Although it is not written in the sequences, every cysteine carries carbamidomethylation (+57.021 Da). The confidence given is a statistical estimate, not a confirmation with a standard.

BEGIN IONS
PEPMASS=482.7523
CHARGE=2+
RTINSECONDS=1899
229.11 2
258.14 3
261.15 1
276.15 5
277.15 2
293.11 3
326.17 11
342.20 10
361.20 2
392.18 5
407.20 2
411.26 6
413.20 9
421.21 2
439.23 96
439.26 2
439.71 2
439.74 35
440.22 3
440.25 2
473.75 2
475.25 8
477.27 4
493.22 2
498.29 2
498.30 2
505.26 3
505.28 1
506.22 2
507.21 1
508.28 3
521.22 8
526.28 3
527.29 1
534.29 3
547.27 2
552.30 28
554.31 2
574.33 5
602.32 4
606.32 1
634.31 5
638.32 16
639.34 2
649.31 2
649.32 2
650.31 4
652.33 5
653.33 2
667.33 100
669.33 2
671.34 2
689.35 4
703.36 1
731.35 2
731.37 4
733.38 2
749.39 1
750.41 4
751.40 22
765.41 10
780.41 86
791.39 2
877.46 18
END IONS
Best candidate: SPIDIYEK
P(correct): 0.99
PTMs: none
Molecular formula: C44H69N9O15
Monoisotopic mass: 963.4913 Da
Mass error: -1.3 ppm
Explained intensity: 71%
Protein's organism: Candidatus Lokiarchaeum
Neutral mass: 963.490 Da
Fragment matches: 258.14: y2-H2O, 276.15: y2, 293.11: int YE, 326.17: int PID, 342.20: int IDI, 392.18: int DIY, 413.20: b4, 421.21: y3-H2O, 439.23: y7²⁺, 473.75: p-H2O²⁺, 498.29: a5, 505.26: int IDIY, 508.28: b5-H2O, 521.22: int DIYE, 526.28: b5, 534.29: y4-H2O, 552.30: y4, 602.32: int PIDIY, 649.32: y5-H2O, 650.31: y5-NH3, 667.33: y5, 671.34: b6-H2O, 689.35: b6, 780.41: y6, 877.46: y7

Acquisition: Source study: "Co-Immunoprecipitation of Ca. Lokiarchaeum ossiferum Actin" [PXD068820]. Species of origin: Candidatus Lokiarchaeum ossiferum. Recorded for this sample: material: formaldehyde-crosslinked cell lysate; treatment: IgG beads (control); extract: immunoprecipitation, on-bead digest. Cleaved with trypsin. Spectra were acquired on timsTOF HT.